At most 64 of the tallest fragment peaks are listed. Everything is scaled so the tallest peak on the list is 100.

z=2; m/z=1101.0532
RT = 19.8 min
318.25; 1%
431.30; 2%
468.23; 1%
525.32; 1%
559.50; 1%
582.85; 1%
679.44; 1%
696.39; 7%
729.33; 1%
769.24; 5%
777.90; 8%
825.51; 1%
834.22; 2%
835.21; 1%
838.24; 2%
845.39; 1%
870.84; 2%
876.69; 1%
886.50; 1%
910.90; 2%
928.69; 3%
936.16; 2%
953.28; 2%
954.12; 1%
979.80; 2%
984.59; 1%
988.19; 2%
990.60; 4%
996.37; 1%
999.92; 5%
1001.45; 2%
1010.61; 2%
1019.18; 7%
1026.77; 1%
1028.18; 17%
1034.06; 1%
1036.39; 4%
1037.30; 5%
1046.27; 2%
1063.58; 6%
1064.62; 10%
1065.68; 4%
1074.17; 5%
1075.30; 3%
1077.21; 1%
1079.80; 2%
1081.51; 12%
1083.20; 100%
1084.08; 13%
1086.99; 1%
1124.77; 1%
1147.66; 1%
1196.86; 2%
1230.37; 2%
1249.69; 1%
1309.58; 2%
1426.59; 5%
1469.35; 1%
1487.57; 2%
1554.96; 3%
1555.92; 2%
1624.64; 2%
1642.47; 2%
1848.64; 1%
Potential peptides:
1. ESESVDKVMDQKEHKLNGK | 99%
Modifications: none; Theoretical neutral mass: 2200.0794 Da; Mass error: +5.7 ppm; Matched intensity: 23%; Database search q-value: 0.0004; Taxon: Homo sapiens; Observed mass: 2200.092 Da; Order taken from the database: S2-E3, S4-D6, V8-D10, Q11-E13, H14-K19
Marked peaks:
m/z 696.39: y6
m/z 777.90: y13(2+)
m/z 928.69: y16(2+)
m/z 1036.39: y18(2+)
m/z 1063.58: y9-H2O
m/z 1064.62: y9-NH3
m/z 1065.68: y9-NH3 M+1
m/z 1081.51: y9
m/z 1426.59: y12
m/z 1487.57: b13-H2O
m/z 1554.96: y13
m/z 1555.92: y13 M+1
m/z 1624.64: b14-H2O

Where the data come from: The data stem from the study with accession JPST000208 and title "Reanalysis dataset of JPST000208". Sample species: Homo sapiens. Experimental condition: material: cultured cells; health: colorectal cancer; mixed cell lines: SW480 (non-metastatic) and SW620 (metastatic). Digestion of the proteins employed trypsin. Tandem mass spectra were obtained on LTQ Orbitrap Velos. The fragment scans are low resolution (about ±0.5 m/z).